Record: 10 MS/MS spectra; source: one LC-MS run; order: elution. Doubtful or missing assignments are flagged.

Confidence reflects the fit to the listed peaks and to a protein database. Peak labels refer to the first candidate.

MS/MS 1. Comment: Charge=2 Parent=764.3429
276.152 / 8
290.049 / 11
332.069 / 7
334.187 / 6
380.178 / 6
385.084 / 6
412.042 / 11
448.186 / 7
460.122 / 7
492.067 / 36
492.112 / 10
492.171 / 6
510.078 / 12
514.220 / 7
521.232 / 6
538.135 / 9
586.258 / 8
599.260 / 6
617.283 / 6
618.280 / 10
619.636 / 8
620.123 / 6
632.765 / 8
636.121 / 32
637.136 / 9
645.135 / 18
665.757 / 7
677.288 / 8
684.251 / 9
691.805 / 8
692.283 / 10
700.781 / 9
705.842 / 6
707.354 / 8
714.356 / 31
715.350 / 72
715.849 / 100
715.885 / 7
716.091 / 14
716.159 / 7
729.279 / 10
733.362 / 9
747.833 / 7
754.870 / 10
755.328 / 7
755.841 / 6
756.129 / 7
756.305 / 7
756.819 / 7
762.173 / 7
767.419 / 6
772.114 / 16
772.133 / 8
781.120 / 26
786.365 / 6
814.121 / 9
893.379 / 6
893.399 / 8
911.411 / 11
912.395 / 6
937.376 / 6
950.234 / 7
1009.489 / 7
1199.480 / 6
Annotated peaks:
  276.152 y2 +EK
  617.283 y5 +PDE
  911.411 b8
  599.260 y5-H2O
  677.288 y12-H2O++
  893.379 b8-H2O
  715.350 p-H3PO4++
  755.328 p-H2O++
  715.849 p-H3PO4++ isotope
Likeliest peptide: RKGS[+79.9663]DSSIPDEEK
Confidence in the match: 30%
Lower-ranked matches: RKGSDS[+79.9663]SIPDEEK (confidence 20%); RKGSDSS[+79.9663]IPDEEK (confidence 10%); anything else (confidence 40%)
Too few site-determining ions to place the modification firmly.

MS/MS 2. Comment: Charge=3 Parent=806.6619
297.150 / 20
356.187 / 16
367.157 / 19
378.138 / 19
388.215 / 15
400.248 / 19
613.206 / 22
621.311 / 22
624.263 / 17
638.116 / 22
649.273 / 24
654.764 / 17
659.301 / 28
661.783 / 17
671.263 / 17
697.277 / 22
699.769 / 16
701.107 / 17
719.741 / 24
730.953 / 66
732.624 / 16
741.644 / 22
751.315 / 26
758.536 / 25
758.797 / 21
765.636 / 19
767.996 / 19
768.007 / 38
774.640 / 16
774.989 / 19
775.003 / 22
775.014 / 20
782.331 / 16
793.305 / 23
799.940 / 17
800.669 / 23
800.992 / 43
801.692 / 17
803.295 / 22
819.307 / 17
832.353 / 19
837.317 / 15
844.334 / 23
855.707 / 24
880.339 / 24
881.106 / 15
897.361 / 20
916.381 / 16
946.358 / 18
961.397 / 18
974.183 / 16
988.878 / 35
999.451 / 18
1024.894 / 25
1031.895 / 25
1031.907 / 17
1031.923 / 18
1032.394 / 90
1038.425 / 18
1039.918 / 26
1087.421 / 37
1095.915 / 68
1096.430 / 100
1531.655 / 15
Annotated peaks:
  793.305 y14++
  880.339 y16++ +SS
  1031.895 y19++ +SSE
  1095.915 y20++ +Q
  730.953 y20+++
  356.187 b3 +VQQ
  659.301 b6 +SSE
  1087.421 y20-NH3++
  800.669 p-H2O+++
  800.992 p-NH3+++
Likeliest peptide: VQQSSESSTSS[+79.9663]PSQHEAT[+79.9663]PGAR
Confidence in the match: 25%
Lower-ranked matches: VQQSSESSTSSPS[+79.9663]QHEAT[+79.9663]PGAR (confidence 10%); VQQSSESSTSS[+79.9663]PS[+79.9663]QHEATPGAR (confidence 5%); VQQSSESSTS[+79.9663]SPSQHEAT[+79.9663]PGAR (confidence 5%); anything else (confidence 55%)
Too few site-determining ions to place the modification firmly.

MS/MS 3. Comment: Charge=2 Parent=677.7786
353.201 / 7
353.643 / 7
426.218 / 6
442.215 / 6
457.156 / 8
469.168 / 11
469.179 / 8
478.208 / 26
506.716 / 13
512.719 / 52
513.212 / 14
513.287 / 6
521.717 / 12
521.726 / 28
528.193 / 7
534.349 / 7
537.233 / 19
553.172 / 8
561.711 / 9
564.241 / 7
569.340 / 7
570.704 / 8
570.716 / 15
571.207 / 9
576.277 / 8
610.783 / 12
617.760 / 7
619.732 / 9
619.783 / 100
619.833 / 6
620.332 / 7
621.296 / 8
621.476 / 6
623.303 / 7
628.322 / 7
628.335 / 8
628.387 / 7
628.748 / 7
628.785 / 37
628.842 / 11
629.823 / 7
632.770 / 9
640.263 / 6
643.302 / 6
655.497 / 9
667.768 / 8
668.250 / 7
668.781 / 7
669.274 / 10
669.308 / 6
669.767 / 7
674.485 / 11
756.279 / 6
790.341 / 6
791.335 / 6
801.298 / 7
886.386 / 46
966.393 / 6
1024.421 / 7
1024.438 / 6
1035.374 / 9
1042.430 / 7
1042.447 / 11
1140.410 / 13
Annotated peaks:
  886.386 y7
  1140.410 y9 +SS[+79.9663]
  570.716 y9++
  469.168 b4
  1035.374 y8-H2O
  478.208 y8-H3PO4++
  1042.430 y9-H3PO4
  521.726 y9-H3PO4++
  561.711 y9-H2O++
  628.785 p-H3PO4++
  668.781 p-H2O++
  669.274 p-NH3++
Likeliest peptide: TISS[+79.9663]PTSC[+57.0215]EHR
Confidence in the match: 90%
Modified residues: phosphorylation on S4 and carbamidomethylation on C8; Precursor error: +3.1 ppm; Intensity explained: 28%; From protein: Sprouty-related, EVH1 domain-containing protein 2 (SPRED2, Q7Z698)

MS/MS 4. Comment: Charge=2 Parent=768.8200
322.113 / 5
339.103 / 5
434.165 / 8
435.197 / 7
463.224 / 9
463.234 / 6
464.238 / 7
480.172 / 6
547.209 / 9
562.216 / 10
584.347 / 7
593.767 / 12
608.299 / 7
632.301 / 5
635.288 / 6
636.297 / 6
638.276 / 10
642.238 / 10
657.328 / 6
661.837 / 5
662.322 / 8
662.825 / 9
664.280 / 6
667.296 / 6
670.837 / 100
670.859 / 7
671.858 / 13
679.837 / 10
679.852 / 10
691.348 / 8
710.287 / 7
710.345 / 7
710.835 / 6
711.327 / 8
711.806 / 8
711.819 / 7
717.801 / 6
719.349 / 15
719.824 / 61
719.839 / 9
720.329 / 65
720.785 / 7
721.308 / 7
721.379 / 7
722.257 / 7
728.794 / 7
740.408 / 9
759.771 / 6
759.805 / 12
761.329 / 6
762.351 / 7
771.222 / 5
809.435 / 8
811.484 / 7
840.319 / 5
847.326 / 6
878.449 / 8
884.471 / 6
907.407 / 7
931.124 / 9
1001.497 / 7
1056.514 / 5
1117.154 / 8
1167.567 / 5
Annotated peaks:
  463.224 y4
  562.216 y9++
  740.408 b7
  907.407 b8 +S[+79.9663]
  809.435 b8-H3PO4
  719.824 p-H3PO4++
  759.805 p-H2O++
  720.329 p-H3PO4++ isotope
Likeliest peptide: GLQDGLRS[+79.9663]S[+79.9663]SNSR
Confidence in the match: 60%
Lower-ranked matches: GLQDGLRS[+79.9663]SS[+79.9663]NSR (confidence 10%); GLQDGLRS[+79.9663]SSNS[+79.9663]R (confidence 10%); anything else (confidence 20%)
Too few site-determining ions to place the modification firmly.

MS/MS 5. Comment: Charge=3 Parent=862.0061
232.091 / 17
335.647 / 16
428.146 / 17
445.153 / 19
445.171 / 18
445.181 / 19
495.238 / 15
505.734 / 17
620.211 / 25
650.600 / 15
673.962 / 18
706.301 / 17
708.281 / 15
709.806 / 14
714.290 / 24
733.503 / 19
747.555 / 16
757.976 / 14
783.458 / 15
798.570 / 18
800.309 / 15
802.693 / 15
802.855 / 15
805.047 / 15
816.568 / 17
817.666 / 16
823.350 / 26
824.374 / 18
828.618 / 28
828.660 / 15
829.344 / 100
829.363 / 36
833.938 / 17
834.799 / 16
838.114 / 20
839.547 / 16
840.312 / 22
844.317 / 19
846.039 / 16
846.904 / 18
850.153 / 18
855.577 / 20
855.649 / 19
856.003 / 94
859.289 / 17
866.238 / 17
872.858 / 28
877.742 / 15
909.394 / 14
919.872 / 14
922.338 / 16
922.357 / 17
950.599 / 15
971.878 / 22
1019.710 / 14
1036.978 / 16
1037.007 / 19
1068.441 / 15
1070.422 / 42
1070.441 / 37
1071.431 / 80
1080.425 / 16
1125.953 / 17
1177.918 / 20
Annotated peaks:
  335.647 y5++
  505.734 y8++ +PKD
  840.312 y13++
  1070.422 y17++
  445.153 b4
  872.858 y14-H3PO4++
  829.344 p-H3PO4+++
  856.003 p-H2O+++
Likeliest peptide: EGEEPTVYS[+79.9663]DEEEPKDES[+79.9663]ARK
Confidence in the match: 45%
Lower-ranked matches: EGEEPTVY[+79.9663]SDEEEPKDES[+79.9663]ARK (confidence 45%)
Too few site-determining ions to place the modification firmly.
From protein: Membrane-associated progesterone receptor component 1 (PGRMC1, O00264)

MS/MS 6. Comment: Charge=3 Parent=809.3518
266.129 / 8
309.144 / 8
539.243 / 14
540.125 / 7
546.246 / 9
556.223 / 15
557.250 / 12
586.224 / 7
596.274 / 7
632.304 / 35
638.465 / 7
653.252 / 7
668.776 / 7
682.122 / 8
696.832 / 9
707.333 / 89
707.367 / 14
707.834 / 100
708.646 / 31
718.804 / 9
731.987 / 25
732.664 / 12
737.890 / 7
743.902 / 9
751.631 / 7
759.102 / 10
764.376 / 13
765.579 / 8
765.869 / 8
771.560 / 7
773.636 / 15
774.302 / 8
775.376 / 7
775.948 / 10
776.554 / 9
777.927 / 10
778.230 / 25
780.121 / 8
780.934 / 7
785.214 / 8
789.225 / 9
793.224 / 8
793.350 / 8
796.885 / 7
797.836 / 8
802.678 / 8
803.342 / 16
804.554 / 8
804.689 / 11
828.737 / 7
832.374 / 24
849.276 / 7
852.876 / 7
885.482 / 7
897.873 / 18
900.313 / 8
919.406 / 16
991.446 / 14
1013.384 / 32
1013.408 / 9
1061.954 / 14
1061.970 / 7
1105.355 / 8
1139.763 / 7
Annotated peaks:
  632.304 y6
  832.374 y8 +EA
  919.406 y9 +S
  546.246 y11++ +TA
  707.333 y14++ +PPQ
  900.313 b8
  1013.384 b9 +L
  718.804 b13++
  797.836 b15++ +AS
  897.873 b17++ +EA
  803.342 p-H2O+++
  707.834 y14++ isotope
Likeliest peptide: GSKS[+79.9663]EDSELPPQTASEAPSEGSR
Confidence in the match: 35%
Lower-ranked matches: GS[+79.9663]KSEDSELPPQTASEAPSEGSR (confidence 30%); GSKSEDS[+79.9663]ELPPQTASEAPSEGSR (confidence 20%)
Too few site-determining ions to place the modification firmly.
From protein: SH3 and PX domain-containing protein 2A (SH3PXD2A, Q5TCZ1)

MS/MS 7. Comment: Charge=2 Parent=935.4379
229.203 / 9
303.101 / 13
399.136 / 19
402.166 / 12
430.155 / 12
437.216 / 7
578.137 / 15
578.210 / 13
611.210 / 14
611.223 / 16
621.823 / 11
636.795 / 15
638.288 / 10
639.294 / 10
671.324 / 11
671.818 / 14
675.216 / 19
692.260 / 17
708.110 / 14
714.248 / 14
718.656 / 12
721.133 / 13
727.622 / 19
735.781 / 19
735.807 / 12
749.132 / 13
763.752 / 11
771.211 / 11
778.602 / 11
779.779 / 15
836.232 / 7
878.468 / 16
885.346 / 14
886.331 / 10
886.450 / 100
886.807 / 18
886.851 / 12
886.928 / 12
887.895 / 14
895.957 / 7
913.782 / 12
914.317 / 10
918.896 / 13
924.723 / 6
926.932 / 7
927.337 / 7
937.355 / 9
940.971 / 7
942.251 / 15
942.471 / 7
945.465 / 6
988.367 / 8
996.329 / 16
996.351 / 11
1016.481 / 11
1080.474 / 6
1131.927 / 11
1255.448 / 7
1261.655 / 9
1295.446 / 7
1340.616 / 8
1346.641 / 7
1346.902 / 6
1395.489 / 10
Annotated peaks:
  399.136 y3 +S[+79.9663]GR
  611.223 y5 +PD
  1340.616 y12
  303.101 b2 +[+42.0106]-ME
  402.166 b3 +V
  621.823 b11-NH3++
  886.450 p-H3PO4++
  926.932 p-NH3++
Likeliest peptide: [+42.0106]-MEVKPPPGRPQPDS[+79.9663]GR
Confidence in the match: 90%
Modified residues: acetylation on the N-terminus and phosphorylation on S14; Precursor error: +0.4 ppm; Intensity explained: 22%; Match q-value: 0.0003; From protein: Heterogeneous nuclear ribonucleoprotein A3 (HNRNPA3, P51991)

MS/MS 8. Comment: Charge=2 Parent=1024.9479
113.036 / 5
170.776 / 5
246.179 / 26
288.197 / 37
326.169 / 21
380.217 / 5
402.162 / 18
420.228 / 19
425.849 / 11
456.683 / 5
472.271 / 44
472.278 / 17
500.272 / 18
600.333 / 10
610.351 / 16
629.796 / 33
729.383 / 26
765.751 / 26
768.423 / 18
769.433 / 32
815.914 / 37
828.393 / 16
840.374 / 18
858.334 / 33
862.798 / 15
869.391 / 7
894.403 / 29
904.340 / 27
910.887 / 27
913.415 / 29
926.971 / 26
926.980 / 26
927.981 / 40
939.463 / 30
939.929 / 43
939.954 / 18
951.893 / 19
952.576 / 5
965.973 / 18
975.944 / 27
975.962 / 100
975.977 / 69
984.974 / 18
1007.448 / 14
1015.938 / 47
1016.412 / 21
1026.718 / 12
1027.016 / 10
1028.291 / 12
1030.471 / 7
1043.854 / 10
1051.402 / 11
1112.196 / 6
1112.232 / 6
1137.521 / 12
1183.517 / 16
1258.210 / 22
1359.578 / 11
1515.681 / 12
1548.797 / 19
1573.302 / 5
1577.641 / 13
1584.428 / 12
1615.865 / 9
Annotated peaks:
  472.278 y4
  600.333 y5 +Q
  729.383 y6 +E
  904.340 y15++
  1577.641 b13
  951.893 b16++ +PLD
  768.423 b7-H3PO4
  1007.448 b9-NH3
  975.962 p-H3PO4++
  1015.938 p-H2O++
  1016.412 p-NH3++
  326.169 internal-PLD
Likeliest peptide: IKT[+79.9663]ELNSSAES[+79.9663]EQPLDK
Confidence in the match: 25%
Lower-ranked matches: IKTELNS[+79.9663]SAES[+79.9663]EQPLDK (confidence 25%); IKTELNSS[+79.9663]AES[+79.9663]EQPLDK (confidence 15%); IKT[+79.9663]ELNSS[+79.9663]AESEQPLDK (confidence 10%); anything else (confidence 25%)
Too few site-determining ions to place the modification firmly.

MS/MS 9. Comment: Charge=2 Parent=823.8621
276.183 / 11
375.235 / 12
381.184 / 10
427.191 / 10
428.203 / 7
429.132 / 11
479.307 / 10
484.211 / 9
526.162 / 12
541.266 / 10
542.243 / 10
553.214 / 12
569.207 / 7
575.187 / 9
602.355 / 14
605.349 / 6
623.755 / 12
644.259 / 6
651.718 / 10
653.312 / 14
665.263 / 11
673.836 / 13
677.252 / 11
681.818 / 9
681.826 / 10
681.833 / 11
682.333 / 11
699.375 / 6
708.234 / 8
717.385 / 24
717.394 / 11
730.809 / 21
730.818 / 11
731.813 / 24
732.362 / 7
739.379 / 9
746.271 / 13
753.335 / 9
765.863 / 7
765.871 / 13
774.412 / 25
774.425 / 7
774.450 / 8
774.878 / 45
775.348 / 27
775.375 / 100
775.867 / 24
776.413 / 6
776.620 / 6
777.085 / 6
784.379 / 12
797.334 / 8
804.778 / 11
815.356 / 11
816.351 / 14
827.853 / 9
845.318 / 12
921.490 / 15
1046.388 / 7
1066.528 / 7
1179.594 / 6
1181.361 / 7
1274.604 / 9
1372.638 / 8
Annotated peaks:
  375.235 y3 +VTR
  602.355 y5 +NL
  717.385 y6 +D
  774.412 y7 +G
  921.490 y8 +F
  1179.594 y12
  730.809 y15++ +GGS[+79.9663]
  699.375 y6-H2O
  653.312 y14-H3PO4++
  681.826 y15-H3PO4++
  427.191 b6-H3PO4
  484.211 b7-H3PO4
  708.234 b9-H2O
  775.348 b10-H3PO4
  774.878 p-H3PO4++
  815.356 p-NH3++
  682.333 y15-H3PO4++ isotope
Likeliest peptide: SVGGS[+79.9663]GGGSFGDNLVTR
Confidence in the match: 85%
Lower-ranked matches: SVGGSGGGS[+79.9663]FGDNLVTR (confidence 15%)
Too few site-determining ions to place the modification firmly.
Modified residues: phosphorylation on S5; Precursor error: -0.0 ppm; Intensity explained: 32%; From protein: Prelamin-A/C (LMNA, P02545)

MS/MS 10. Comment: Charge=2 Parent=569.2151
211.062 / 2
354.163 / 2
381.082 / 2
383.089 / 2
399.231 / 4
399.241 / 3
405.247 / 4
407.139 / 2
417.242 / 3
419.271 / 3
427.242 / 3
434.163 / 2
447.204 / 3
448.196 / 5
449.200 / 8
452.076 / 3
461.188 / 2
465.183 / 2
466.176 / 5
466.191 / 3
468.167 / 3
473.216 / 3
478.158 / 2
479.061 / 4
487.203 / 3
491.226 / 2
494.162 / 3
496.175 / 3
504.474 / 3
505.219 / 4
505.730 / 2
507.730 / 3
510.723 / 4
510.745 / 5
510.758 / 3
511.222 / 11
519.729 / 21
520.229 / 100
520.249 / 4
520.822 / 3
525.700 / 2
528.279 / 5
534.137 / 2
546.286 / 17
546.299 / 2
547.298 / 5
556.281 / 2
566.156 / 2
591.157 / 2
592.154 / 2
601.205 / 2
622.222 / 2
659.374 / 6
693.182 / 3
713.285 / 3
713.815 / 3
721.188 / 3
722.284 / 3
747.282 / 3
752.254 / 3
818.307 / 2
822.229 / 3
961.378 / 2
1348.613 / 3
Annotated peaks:
  417.242 y3 +ELR
  546.286 y4 +E
  713.285 y5 +S[+79.9663]
  592.154 b4
  721.188 b5 +E
  399.231 y3-H2O
  528.279 y4-H2O
  407.139 b3-H2O
  752.254 b6-H3PO4
  520.229 p-H3PO4++
Likeliest peptide: RTS[+79.9663]S[+79.9663]EELR
Confidence in the match: 40%
Lower-ranked matches: RT[+79.9663]SS[+79.9663]EELR (confidence 35%); RT[+79.9663]S[+79.9663]SEELR (confidence 10%); anything else (confidence 15%)
Too few site-determining ions to place the modification firmly.
From protein: SLAIN motif-containing protein 2 (SLAIN2, Q9P270)

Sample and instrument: The sample was prepared from Homo sapiens. Sample conditions: strain: HEK293T; material: cell lysate; extract: TiO2 phosphopeptide enrichment; genotype: GFP only (control). Digestion protease: trypsin.